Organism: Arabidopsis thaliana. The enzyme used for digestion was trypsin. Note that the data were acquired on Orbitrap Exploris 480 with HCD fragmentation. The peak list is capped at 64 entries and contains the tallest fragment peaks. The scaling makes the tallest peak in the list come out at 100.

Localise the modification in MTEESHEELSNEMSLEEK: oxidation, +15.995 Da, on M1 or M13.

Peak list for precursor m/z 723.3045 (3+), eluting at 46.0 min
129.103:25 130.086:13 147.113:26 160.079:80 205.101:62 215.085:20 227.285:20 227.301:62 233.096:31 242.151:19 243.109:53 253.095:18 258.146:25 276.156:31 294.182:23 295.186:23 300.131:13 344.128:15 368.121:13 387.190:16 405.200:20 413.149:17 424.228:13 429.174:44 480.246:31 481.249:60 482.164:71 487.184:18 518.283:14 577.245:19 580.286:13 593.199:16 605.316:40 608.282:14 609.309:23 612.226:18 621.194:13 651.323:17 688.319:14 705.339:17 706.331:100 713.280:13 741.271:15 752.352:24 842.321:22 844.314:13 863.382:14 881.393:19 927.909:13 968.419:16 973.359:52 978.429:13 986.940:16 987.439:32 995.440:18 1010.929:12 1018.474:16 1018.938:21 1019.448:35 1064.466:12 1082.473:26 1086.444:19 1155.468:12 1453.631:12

Localized to M13: MTEESHEELSNEM(+15.99)SLEEK. M13, not M1, is consistent with b2 at 233.096, b8 at 973.359 and y9 at 1082.473.

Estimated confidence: 0.99
Peak labels: 129.103 -> y1-H2O, 130.086 -> y1-NH3, 147.113 -> y1, 205.101 -> a2, 215.085 -> b2-H2O, 233.096 -> b2, 258.146 -> y2-H2O, 276.156 -> y2, 344.128 -> b3-H2O, 387.190 -> y3-H2O, 405.200 -> y3, 487.184 -> b8²⁺, 518.283 -> y4, 605.316 -> y5, 752.352 -> y6, 844.314 -> b7, 863.382 -> y7-H2O, 881.393 -> y7, 968.419 -> y16²⁺, 973.359 -> b8, 986.940 -> y17-CH4SO²⁺, 987.439 -> y17-CH4SO²⁺ M+1, 995.440 -> y8, 1018.474 -> y9-CH4SO, 1018.938 -> y17²⁺, 1019.448 -> y17²⁺ M+1, 1064.466 -> y9-H2O, 1082.473 -> y9, 1086.444 -> b9, 1155.468 -> b10-H2O, 1453.631 -> y12